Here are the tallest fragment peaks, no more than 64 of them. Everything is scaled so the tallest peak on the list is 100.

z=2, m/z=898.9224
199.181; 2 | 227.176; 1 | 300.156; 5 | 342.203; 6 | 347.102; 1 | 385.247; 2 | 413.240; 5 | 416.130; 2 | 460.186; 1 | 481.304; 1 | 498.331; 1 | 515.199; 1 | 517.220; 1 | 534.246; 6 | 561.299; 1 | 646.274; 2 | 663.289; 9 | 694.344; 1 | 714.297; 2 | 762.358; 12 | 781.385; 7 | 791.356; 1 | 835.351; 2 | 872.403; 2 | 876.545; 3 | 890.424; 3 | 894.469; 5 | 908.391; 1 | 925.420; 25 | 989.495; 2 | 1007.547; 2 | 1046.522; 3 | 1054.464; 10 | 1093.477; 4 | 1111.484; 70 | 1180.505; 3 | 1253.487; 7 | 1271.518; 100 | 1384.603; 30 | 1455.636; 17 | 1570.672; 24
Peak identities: 534.246: y4 | 663.289: y5 | 762.358: y6 | 925.420: y7 | 1054.464: y8 | 1111.484: y9 | 1271.518: y10 | 1384.603: y11 | 1455.636: y12 | 1570.672: y13 | 227.176: b2 | 342.203: b3 | 413.240: b4 | 517.220: y4-NH3 | 908.391: y7-NH3 | 1093.477: y9-H2O | 199.181: a2 | 385.247: a4 | 300.156: LDA internal | 347.102: C[Carbamidomethyl]GE internal | 460.186: DALC[Carbamidomethyl] internal
Proposed peptide: LLDALC[Carbamidomethyl]GEYVEC[Carbamidomethyl]QAR (99%)
Mods: carbamidomethylation on C6 and carbamidomethylation on C12
Formula: C75H121N21O26S2
Precursor mass error: +3.9 ppm
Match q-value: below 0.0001
From protein: Lysine--tRNA ligase (BN1205_043580, B9Q018)
Residues: 500-514
Organism: Toxoplasma gondii
Precursor neutral mass: 1795.830 Da
Order taken from the database: C12-R15

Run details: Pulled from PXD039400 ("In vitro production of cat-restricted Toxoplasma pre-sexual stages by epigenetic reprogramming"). Species in the dataset: Homo sapiens and Toxoplasma gondii RH. Experimental condition: strain: RH AP2XII-1 mAID / AP2XI-2 mAID; material: infected human foreskin fibroblast cells; genotype: AP2XII-1 and AP2XI-2 conditional double knockdown (auxin-inducible degron); treatment: indole-3-acetic acid (AP2 depletion); time: 48 h; medium: DMEM with 10% fetal bovine serum. Proteolytic enzyme: trypsin. What were the spectra measured on? Q Exactive HF.